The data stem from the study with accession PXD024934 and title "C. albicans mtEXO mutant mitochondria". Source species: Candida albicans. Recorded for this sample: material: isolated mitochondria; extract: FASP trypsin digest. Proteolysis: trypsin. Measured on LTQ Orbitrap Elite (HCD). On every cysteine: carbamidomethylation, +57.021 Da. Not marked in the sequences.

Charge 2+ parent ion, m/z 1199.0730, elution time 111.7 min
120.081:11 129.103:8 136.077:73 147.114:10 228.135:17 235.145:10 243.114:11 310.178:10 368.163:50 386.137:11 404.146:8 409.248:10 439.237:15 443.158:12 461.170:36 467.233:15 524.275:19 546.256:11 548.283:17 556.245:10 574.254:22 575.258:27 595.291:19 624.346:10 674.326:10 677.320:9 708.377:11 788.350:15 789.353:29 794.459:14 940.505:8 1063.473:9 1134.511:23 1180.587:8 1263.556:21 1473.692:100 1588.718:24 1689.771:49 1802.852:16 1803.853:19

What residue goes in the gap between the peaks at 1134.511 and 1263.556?
The distance between the peaks is 129.045, which fits the residue mass of glutamate (E), 129.043.

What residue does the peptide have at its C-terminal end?
Residue: arginine (R).

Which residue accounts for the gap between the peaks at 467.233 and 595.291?
Here the gap is 128.058, a match for glutamine (Q) with its residue mass of 128.059.

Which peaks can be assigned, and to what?
548.283 y5+ | 677.320 y6+ +E | 1063.473 y9+ +QEE | 1134.511 y10+ +A | 1263.556 y11+ +E | 1473.692 y13+ +PI | 1588.718 y14+ +D | 1689.771 y15+ +T | 1802.852 y16+ +I | 368.163 b3+ +FGY | 467.233 b4+ +V | 595.291 b5+ +Q | 708.377 b6+ +I | 439.237 a4+ | 228.135 int. VQ | 120.081 Imm-F | 136.077 Imm-Y | 1803.853 y16+ M+1

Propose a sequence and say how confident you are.
FGYVQITDPIEAQEEEASQSR [near certain]

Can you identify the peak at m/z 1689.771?
Assignment for m/z 1689.771: y15+, i.e. the last 15 residues (TDPIEAQEEEASQSR), charge 1+.

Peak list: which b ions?
b3, b4, b5 and b6.